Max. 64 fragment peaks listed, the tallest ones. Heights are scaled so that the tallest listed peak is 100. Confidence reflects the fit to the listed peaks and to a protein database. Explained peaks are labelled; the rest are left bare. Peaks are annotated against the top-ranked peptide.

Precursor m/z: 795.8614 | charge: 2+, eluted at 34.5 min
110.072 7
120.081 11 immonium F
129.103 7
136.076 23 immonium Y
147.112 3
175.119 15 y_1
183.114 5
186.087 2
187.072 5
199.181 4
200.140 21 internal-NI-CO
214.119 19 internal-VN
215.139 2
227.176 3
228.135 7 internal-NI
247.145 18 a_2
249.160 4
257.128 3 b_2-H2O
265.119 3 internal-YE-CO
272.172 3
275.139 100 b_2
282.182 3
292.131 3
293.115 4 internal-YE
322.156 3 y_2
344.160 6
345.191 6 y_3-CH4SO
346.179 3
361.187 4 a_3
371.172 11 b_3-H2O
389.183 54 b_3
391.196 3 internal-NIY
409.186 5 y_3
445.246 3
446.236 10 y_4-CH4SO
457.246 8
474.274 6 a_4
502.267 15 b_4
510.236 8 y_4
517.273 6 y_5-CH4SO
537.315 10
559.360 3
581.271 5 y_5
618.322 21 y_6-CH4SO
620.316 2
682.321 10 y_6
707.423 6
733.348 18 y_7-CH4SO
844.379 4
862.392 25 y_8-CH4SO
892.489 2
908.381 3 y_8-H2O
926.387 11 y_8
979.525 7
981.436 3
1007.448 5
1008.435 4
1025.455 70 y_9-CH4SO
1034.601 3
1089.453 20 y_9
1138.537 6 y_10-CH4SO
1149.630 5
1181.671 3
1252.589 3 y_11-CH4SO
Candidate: (fo)-FVNIYEDTATSM(ox)R
Reliability: 85%
Modified residues: formylation on the N-terminus and oxidation on M12
Mass error: +3.2 ppm
Intensity explained: 81%
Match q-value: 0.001

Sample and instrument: The sample material stems from Nitrospira moscoviensis. Recorded for this sample: strain: M-1; genome: NZ_CP011801.1; material: cells; medium: NOB mineral salts medium with nitrite; setting: membrane bioreactor, steady state; extract: membrane protein fraction (DDM solubilised). Peptides were produced with trypsin as the protease. Mass spectrometer used: Q Exactive.